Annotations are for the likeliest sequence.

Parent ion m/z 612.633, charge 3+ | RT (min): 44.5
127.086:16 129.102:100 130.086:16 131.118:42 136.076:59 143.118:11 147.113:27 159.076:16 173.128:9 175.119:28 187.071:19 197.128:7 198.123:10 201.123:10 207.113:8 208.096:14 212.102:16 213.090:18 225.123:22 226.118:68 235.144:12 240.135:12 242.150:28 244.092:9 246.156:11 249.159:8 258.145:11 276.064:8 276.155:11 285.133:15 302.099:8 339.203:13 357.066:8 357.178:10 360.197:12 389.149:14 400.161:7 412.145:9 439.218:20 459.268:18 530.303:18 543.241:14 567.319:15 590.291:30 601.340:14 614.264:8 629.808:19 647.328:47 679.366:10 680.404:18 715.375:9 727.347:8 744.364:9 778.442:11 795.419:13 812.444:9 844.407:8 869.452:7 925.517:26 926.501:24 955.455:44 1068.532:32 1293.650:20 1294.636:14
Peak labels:
- 147.113: y1
- 276.155: y2
- 439.218: y3
- 567.319: y4
- 680.404: y5
- 795.419: y6
- 955.455: y7
- 1068.532: y8
- 1293.650: y10
- 647.328: y10^2
- 242.150: b2
- 357.178: b3
- 543.241: b5
- 129.102: y1-18
- 130.086: y1-17
- 258.145: y2-18
- 590.291: y9-17^2
- 225.123: b2-17
- 302.099: internal DAD
- 339.203: internal PQI
- 389.149: internal IC[Carbamidomethyl]D
- 614.264: internal PQIC[Carbamidomethyl]D
- 727.347: internal PQIC[Carbamidomethyl]DL
- 136.076: immonium Y
Suggested sequence: LQDADPQIC[Carbamidomethyl]DLKYEK, almost certain, 99%
Formula: C79H126N20O28S | Matched intensity: 49% | Backbone bonds with an ion: 11 of 14 | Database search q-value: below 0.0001 | Precursor neutral mass: 1834.877 Da | Stretches of unproven order: L1-Q2, A4-D5, P6-Q7

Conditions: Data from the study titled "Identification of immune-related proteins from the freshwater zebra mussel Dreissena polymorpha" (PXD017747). Source species: Dreissena polymorpha. Proteolysis: trypsin. The instrument used was Q Exactive HF.